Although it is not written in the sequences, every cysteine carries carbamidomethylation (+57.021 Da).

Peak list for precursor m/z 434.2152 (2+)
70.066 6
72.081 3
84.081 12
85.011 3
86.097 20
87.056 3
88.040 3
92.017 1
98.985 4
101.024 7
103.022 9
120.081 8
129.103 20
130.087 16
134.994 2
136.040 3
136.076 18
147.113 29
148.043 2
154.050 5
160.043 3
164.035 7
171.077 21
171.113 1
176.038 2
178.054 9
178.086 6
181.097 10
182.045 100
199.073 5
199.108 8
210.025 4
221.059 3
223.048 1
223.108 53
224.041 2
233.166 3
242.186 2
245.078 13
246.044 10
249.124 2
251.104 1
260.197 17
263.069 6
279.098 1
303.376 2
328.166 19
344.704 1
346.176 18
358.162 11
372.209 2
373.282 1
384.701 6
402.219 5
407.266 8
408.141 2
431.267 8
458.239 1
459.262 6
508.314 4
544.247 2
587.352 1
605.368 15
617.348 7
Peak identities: 147.113 = y1 +K | 260.197 = y2 +I | 407.266 = y3 +F | 508.314 = y4 +T | 605.368 = y5 +P | 263.069 = b2 +DM[+15.9949] | 129.103 = y1-H2O | 130.087 = y1-NH3 | 242.186 = y2-H2O | 587.352 = y5-H2O | 199.073 = b2-CH4SO | 88.040 = a1 | 402.219 = precursor-CH4SO^2 | 328.166 = int PTF-H2O | 346.176 = int PTF | 459.262 = int PTFI | 70.066 = imm(P) | 84.081 = imm(K-NH3) | 86.097 = imm(L/I) | 120.081 = imm(F)
Plausible peptides:
1) DM[+15.9949]PTFIK: highly likely
Mods: oxidation on M2; Chemical formula: C39H62N8O12S; Monoisotopic mass: 866.4208 Da; Precursor mass error: -5.7 ppm; Share of listed intensity explained: 38%; Neutral mass: 866.416 Da; Residues whose order the peaks leave open: D1-M2

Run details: Digestion of the proteins employed trypsin. Spectra from Q Exactive HF, fragmentation method HCD.